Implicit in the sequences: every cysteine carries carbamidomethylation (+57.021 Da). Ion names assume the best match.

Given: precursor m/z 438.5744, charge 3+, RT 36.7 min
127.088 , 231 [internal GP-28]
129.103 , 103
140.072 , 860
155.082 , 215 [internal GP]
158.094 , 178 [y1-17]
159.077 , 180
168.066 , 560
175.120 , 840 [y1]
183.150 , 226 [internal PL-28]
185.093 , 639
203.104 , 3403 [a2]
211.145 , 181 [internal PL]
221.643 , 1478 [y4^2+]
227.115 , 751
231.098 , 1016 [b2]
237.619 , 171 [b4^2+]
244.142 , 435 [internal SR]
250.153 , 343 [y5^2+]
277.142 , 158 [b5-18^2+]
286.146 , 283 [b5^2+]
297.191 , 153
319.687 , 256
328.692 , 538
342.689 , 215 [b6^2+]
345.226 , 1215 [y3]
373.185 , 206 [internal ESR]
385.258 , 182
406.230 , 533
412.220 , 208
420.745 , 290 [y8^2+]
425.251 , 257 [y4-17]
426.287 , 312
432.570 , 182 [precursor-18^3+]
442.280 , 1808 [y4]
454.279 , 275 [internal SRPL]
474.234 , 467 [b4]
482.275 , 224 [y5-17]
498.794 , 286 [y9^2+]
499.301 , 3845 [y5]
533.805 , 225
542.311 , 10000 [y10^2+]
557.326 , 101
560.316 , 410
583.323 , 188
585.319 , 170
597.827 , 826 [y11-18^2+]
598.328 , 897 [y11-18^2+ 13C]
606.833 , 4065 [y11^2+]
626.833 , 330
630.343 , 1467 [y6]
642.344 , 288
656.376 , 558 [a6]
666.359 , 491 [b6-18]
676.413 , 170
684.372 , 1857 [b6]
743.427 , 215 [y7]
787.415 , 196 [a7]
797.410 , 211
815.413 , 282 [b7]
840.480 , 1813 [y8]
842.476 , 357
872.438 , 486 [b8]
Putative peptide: TESRPLMGPGIR
Match confidence: 99%
Modified residues: none
Elemental formula: C55H96N18O17S
Calculated monoisotopic mass: 1312.6922 Da
Matched intensity: 84%
Bond coverage: 10 of 11
Protein match: ATP-sensitive inward rectifier potassium channel 10 (KCNJ10, P78508)

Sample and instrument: Taxon: Homo sapiens. MS2 fragmentation method: HCD.